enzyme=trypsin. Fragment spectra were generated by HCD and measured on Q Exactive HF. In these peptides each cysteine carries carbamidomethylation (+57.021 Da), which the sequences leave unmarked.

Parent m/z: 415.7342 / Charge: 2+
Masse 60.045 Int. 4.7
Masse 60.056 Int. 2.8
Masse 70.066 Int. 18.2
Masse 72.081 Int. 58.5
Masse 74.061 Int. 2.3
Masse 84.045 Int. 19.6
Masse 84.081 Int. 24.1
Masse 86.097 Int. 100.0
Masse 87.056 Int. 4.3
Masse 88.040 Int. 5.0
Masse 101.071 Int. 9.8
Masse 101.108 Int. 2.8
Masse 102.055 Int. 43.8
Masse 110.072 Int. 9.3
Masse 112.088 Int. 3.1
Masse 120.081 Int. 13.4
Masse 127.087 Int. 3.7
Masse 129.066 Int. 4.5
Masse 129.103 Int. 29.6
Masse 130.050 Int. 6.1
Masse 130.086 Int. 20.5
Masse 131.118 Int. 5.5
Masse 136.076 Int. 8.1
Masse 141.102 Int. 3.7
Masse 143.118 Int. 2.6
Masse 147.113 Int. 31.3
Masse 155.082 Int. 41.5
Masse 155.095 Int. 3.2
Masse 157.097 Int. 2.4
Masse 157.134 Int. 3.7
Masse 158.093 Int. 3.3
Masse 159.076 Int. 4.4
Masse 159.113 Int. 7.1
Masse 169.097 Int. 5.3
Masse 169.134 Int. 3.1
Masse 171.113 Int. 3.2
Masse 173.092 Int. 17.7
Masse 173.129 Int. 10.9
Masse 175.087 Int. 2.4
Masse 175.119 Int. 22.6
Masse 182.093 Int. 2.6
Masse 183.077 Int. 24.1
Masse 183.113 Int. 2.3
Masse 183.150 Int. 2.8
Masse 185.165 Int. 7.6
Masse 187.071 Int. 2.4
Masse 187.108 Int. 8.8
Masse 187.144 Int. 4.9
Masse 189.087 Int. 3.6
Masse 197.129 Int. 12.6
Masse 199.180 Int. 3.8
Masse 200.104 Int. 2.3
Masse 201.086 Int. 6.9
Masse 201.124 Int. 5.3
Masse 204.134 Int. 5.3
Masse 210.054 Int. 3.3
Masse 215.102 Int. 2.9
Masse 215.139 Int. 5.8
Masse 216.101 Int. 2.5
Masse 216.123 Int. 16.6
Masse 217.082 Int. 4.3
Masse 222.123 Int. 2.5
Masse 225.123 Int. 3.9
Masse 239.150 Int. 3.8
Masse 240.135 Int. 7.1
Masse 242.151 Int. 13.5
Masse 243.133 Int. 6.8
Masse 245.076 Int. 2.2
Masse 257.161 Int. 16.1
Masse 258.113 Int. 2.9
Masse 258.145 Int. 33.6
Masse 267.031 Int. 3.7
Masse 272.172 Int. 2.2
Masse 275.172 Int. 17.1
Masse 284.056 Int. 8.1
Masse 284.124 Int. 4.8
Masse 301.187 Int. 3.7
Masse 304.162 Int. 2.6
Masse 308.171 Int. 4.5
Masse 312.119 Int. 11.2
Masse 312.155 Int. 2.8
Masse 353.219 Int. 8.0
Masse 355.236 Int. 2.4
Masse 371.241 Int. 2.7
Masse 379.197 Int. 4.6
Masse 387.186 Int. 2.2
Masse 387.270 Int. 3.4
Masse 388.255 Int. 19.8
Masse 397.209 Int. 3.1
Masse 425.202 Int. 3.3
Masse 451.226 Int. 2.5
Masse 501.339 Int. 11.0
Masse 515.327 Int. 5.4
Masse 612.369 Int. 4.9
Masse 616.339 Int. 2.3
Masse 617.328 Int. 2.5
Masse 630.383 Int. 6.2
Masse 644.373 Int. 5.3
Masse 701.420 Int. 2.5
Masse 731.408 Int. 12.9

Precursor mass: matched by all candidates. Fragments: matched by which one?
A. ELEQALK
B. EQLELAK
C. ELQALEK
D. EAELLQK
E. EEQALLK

D; EAELLQK.

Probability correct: 99%
Peaks accounted for:
147.11,y(1)+
275.17,y(2)+
388.26,y(3)+
501.34,y(4)+
630.38,y(5)+
701.42,y(6)+
201.09,b(2)+
129.10,y(1)-H2O+
130.09,y(1)-NH3+
257.16,y(2)-H2O+
258.15,y(2)-NH3+
612.37,y(5)-H2O+
183.08,b(2)-H2O+
312.12,b(3)-H2O+
425.20,b(4)-H2O+
102.06,a(1)+
173.09,a(2)+
355.24,internal-LLQ
84.05,immonium E-H2O
84.08,immonium K-NH3
86.10,immonium L/I
101.07,immonium Q
101.11,immonium K